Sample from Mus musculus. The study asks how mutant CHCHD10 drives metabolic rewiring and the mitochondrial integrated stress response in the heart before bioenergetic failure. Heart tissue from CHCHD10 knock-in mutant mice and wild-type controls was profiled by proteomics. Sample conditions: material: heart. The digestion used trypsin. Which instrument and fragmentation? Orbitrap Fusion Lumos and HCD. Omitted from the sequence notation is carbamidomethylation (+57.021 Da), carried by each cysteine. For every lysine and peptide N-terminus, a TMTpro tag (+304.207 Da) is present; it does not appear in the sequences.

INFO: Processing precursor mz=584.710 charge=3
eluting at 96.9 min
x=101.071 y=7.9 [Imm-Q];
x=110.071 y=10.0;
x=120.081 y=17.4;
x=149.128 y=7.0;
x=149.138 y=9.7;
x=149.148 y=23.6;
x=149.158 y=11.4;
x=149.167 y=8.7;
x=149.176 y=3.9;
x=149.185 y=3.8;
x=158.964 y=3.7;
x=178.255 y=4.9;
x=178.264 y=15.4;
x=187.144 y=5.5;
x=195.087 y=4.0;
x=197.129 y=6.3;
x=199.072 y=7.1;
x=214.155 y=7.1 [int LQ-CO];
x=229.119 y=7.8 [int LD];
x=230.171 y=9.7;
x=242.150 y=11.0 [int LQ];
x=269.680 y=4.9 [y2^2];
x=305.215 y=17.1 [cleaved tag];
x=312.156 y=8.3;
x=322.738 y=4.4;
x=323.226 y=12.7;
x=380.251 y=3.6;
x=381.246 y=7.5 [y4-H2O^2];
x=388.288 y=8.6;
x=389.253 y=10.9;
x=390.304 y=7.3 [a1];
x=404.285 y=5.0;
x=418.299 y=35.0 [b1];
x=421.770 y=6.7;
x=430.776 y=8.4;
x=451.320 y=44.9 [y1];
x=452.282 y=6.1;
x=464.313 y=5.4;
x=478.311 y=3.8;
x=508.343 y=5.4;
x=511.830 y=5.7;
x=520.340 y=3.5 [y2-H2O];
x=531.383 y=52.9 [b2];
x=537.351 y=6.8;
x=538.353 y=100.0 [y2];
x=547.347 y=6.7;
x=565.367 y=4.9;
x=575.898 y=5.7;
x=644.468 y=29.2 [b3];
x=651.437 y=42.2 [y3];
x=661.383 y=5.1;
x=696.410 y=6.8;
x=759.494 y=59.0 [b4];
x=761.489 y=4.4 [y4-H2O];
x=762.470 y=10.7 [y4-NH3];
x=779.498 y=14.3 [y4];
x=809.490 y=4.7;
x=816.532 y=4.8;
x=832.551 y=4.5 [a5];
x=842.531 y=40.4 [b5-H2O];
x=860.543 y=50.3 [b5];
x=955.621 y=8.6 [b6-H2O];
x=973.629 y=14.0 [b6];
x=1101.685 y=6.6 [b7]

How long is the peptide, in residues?
Length: 10 residues.

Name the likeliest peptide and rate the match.
LLLDTLQLSK
Posterior probability: 99%